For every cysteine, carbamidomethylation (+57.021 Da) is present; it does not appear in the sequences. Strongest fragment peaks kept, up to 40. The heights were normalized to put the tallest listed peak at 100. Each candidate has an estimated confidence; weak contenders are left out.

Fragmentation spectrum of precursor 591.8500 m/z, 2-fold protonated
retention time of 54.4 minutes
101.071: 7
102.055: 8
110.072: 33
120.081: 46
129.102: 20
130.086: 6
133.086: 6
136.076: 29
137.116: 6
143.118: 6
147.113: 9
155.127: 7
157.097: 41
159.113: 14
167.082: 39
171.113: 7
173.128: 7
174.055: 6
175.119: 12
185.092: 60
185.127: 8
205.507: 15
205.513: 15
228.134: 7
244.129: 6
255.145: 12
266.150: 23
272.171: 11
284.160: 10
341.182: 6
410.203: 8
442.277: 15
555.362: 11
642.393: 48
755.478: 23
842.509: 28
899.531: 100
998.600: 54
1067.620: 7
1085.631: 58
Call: PSVGSISLGLPR (99%)
Formula: C52H91N15O16
Calculated mass: 1181.6768 Da
Precursor error: +7.3 ppm
Explained intensity: 70%
Backbone bonds with an ion: 10 of 11
Source protein: Nuclear receptor corepressor 1 (NCOR1, O75376)
Residues whose order the peaks leave open: G9-L10
Explained peaks: {"int. LG-CO": 143.12, "a_2": 157.10, "b_2-H2O": 167.08, "int. LG": 171.11, "y_1": 175.12, "b_2": 185.09, "int. SVG": 244.13, "y_2-NH3": 255.15, "b_3-H2O": 266.15, "y_2": 272.17, "b_3": 284.16, "b_4": 341.18, "b_5-H2O": 410.20, "y_4": 442.28, "y_5": 555.36, "y_6": 642.39, "y_7": 755.48, "y_8": 842.51, "y_9": 899.53, "y_10": 998.60, "y_11-H2O": 1067.62, "y_11": 1085.63}

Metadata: The sample was sourced from Homo sapiens. Recorded for this sample: strain: HEK293; material: cells; method: SILAC labelling; fraction: 10. Enzymatic digestion was performed using trypsin. How were the ions fragmented? By HCD.